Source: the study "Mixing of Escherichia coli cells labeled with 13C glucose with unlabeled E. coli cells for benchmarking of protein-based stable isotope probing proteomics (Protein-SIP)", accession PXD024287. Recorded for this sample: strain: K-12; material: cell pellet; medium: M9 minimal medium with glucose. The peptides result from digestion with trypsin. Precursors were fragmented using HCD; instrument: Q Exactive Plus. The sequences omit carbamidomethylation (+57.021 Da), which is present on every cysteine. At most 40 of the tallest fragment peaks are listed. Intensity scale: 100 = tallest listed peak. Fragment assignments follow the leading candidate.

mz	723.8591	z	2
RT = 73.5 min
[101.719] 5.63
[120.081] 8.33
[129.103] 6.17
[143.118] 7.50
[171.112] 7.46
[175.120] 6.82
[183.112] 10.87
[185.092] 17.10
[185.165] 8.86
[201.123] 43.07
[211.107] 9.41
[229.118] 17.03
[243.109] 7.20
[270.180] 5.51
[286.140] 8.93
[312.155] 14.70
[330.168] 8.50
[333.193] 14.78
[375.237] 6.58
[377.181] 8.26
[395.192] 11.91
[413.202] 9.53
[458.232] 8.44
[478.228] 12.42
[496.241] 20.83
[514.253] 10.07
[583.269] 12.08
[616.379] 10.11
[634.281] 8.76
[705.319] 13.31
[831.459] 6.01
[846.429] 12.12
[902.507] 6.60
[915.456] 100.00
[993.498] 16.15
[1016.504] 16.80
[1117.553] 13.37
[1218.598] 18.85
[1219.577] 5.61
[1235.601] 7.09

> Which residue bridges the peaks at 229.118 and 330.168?
The spacing of 101.050 matches threonine (T), whose residue mass is 101.048.

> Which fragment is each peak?
129.103: y1-H2O; 201.123: a2; 211.107: b2-H2O; 229.118: b2; 312.155: b3-H2O; 330.168: b3; 333.193: y2; 413.202: b4-H2O; 458.232: y8^2; 514.253: b5-H2O; 583.269: internal PLAADD; 634.281: y5; 705.319: y6; 915.456: y8; 1016.504: y9; 1117.553: y10; 1218.598: y11

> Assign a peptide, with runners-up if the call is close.
EVTTTPLAADDWK (0.99)

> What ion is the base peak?
m/z 915.456 is y8: the last 8 residues (PLAADDWK), charge 1+.

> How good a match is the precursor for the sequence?
Theory gives m/z 723.8592; the error is then -0.1 ppm.

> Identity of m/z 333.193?
The ion observed at m/z 333.193 is y2. It represents the last 2 residues (WK), charge 1+.

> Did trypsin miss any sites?
No missed sites.